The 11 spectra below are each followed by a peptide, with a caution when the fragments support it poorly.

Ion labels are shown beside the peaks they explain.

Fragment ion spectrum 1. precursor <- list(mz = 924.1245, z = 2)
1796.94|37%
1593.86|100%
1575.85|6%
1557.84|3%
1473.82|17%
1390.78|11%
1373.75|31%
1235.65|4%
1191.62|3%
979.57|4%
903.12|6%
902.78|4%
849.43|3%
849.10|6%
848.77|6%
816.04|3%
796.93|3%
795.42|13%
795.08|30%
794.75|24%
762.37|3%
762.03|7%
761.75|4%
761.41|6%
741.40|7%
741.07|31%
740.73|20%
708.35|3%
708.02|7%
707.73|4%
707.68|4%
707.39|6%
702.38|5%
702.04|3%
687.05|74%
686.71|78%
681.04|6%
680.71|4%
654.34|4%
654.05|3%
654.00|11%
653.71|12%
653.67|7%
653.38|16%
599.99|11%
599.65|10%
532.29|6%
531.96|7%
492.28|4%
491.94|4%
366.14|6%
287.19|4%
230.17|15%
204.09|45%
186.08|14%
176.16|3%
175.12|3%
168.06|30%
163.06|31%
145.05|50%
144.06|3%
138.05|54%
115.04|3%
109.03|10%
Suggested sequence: no peptide assigned
Measured neutral mass: 1846.234 Da

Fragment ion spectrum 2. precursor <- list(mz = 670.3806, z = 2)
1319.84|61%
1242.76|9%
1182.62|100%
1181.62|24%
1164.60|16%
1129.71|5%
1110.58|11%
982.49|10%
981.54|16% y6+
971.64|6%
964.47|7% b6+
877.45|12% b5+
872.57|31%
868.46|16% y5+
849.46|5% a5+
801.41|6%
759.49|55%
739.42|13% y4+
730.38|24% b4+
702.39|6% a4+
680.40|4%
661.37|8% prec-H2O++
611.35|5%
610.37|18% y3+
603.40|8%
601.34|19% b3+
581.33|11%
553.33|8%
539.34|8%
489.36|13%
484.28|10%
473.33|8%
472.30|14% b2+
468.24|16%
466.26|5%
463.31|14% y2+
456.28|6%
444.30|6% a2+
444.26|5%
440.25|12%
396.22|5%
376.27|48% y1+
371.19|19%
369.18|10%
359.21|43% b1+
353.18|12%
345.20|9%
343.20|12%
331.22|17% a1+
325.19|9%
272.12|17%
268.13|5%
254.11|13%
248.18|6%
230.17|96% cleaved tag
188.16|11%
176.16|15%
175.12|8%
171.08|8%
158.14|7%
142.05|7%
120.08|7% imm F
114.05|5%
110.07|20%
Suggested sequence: (tmt)-EIEEFSK(tmt)
Probability: 0.95
Precursor error: +2.2 ppm
Backbone bonds with an ion: 6 of 6
Organism: Nematostella vectensis
Measured neutral mass: 1338.747 Da
Residues whose order the peaks leave open: none

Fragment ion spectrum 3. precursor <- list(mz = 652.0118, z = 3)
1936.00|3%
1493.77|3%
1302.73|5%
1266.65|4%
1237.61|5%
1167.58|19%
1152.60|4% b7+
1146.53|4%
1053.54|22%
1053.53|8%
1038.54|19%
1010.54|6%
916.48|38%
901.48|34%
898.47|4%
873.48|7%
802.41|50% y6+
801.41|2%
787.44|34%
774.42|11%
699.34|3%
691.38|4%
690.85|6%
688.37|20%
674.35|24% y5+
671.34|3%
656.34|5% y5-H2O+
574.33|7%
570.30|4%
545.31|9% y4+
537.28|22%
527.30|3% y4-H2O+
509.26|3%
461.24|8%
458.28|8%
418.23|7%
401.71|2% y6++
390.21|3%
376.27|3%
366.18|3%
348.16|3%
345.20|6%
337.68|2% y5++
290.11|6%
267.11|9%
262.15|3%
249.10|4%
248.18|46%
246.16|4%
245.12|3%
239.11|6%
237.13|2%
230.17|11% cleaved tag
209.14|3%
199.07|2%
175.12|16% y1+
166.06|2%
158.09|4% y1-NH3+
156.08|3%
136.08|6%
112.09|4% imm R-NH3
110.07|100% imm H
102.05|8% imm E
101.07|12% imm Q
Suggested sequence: (tmt)-MEQQRLHQEDRVR
Probability: 0.50
Alternative assignments: anything else - 0.50
Measured neutral mass: 1953.014 Da

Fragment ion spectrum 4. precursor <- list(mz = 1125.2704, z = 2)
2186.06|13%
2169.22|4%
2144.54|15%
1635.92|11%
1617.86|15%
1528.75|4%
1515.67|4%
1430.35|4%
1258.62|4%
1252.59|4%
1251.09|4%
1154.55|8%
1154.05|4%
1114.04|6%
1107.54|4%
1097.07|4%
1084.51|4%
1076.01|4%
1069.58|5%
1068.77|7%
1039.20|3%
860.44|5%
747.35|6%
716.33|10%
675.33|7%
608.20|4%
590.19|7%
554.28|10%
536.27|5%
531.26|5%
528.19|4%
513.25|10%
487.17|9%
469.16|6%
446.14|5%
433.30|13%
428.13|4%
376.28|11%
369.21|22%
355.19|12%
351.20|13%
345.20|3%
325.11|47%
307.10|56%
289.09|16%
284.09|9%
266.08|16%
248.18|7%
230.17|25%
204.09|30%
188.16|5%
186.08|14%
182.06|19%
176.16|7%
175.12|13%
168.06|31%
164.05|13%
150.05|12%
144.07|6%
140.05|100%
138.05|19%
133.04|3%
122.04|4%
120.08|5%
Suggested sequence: no confident match
Measured neutral mass: 2248.526 Da

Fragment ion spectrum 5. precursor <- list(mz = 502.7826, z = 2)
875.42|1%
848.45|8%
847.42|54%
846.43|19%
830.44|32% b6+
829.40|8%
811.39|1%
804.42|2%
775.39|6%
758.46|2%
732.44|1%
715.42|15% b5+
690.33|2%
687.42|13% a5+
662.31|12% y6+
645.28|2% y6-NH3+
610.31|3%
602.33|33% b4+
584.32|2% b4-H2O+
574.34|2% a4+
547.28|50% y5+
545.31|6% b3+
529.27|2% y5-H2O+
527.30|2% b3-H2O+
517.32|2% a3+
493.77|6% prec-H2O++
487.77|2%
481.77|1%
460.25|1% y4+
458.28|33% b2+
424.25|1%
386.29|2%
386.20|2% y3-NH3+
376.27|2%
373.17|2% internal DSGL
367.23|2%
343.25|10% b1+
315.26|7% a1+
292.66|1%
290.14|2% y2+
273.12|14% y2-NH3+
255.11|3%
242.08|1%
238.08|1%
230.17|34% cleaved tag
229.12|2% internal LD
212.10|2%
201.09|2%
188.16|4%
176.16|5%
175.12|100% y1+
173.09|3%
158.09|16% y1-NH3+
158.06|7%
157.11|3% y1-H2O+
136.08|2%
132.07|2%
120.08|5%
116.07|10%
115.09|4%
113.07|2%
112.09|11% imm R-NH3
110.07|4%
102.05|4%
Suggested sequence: (tmt)-LDSGLDR
Probability: 0.90
Precursor error: +0.5 ppm
Backbone bonds with an ion: 6 of 6
Organism: Nematostella vectensis
Measured neutral mass: 1003.551 Da
Residues whose order the peaks leave open: none

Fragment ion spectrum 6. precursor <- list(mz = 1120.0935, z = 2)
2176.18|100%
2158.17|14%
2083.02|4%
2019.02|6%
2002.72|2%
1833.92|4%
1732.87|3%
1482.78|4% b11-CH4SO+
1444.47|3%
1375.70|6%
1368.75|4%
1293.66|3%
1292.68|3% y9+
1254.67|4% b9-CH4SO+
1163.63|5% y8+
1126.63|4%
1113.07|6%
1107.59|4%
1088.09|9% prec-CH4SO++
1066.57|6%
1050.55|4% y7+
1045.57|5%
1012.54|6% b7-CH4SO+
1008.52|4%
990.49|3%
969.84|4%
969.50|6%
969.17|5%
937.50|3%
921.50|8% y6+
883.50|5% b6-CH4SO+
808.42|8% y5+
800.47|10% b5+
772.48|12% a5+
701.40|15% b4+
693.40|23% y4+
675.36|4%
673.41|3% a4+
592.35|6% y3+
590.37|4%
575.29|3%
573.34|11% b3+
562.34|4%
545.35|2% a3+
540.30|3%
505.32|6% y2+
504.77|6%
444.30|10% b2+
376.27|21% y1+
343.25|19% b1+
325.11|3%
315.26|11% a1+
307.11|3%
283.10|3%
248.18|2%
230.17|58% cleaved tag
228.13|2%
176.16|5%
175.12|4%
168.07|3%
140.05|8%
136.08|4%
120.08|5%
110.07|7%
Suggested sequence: (tmt)-LTEQVM(ox)ELEIDTSEK(tmt)
Probability: 0.99
Precursor error: +0.8 ppm
Backbone bonds with an ion: 14 of 14
Organism: Nematostella vectensis
Measured neutral mass: 2238.172 Da
Residues whose order the peaks leave open: none

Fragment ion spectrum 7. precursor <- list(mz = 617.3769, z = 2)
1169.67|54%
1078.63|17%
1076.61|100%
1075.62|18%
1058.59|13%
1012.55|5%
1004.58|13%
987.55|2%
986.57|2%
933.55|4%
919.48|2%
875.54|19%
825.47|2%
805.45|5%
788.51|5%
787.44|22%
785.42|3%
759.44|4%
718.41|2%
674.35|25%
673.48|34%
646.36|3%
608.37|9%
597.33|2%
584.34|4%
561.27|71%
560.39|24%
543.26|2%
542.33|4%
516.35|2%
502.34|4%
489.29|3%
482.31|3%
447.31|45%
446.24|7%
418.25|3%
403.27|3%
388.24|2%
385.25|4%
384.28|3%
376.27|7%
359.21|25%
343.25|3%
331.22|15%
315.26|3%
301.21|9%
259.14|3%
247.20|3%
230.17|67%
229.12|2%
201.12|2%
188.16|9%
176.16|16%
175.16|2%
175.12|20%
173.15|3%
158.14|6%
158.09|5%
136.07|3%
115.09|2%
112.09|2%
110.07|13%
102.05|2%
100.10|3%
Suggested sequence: none found
Measured neutral mass: 1232.739 Da

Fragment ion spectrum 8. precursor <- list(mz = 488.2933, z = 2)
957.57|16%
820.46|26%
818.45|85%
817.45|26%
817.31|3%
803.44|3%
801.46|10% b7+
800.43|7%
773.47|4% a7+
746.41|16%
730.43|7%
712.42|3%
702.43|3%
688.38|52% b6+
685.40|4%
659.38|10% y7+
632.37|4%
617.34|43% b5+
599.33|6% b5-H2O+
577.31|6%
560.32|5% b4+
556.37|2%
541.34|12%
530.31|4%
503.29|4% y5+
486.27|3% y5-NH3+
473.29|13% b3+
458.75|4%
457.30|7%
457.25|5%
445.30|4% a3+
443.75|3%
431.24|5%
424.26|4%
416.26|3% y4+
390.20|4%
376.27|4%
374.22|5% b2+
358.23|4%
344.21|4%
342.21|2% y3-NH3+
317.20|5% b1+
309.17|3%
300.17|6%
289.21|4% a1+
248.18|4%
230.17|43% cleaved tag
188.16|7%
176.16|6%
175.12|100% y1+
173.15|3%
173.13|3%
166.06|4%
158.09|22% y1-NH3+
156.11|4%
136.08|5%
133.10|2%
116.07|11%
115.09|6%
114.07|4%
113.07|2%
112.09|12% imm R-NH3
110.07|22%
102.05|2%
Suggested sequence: (tmt)-SGVSGAIR
Probability: 0.90
Precursor error: +0.9 ppm
Backbone bonds with an ion: 7 of 7
Organism: Nematostella vectensis
Measured neutral mass: 974.572 Da
Residues whose order the peaks leave open: none

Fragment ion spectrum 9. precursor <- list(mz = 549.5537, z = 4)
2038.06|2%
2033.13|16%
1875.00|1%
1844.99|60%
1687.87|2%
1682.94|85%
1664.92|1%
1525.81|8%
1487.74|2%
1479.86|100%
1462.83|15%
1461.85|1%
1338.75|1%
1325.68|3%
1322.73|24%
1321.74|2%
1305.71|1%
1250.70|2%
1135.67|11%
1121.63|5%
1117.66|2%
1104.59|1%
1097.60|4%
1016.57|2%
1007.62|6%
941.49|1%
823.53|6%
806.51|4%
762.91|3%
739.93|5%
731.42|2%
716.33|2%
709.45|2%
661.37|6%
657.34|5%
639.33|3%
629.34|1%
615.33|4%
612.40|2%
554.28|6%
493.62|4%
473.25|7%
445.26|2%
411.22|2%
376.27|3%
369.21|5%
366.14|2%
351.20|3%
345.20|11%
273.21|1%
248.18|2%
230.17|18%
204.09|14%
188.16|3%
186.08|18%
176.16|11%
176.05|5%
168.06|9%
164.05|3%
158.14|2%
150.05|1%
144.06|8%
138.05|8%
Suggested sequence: unknown
Measured neutral mass: 2194.186 Da

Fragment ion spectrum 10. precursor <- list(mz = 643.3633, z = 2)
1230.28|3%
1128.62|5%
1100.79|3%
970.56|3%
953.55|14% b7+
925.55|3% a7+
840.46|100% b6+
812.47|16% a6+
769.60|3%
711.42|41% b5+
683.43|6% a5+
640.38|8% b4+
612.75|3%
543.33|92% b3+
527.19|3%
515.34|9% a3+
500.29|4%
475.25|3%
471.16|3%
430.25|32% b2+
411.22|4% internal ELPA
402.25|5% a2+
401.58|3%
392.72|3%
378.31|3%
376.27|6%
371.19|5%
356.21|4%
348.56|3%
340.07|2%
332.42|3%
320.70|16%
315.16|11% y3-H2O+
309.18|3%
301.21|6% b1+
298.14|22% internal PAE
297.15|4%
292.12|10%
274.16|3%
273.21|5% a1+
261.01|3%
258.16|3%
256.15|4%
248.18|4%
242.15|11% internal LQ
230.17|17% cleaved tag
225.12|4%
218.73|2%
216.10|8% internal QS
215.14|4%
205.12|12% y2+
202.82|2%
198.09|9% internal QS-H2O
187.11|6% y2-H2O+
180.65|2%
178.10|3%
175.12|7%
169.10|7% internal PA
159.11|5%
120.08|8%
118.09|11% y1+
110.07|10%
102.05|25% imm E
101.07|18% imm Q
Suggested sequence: (tmt)-AELPAELQSV
Probability: 0.99
Precursor error: -0.6 ppm
Backbone bonds with an ion: 9 of 9
Organism: Nematostella vectensis
Measured neutral mass: 1284.712 Da
Residues whose order the peaks leave open: none

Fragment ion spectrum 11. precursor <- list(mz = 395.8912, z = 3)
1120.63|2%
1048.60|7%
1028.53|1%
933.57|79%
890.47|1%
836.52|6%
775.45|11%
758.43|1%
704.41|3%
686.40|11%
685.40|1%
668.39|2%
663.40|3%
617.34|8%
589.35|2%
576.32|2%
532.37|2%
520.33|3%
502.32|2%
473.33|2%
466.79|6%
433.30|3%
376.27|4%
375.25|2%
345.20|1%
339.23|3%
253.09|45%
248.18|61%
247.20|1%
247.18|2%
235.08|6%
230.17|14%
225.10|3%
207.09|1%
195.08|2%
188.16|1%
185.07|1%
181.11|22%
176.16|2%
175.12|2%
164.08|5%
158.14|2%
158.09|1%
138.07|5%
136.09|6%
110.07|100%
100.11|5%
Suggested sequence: unidentified
Measured neutral mass: 1184.652 Da

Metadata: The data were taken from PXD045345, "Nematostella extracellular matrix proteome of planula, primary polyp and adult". Taxon: Nematostella vectensis. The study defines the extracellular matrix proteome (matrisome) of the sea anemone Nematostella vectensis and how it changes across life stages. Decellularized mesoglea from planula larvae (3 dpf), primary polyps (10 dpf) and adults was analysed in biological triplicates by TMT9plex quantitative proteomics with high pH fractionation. Proteins were subjected to digestion with trypsin. Analysis was carried out on Q Exactive.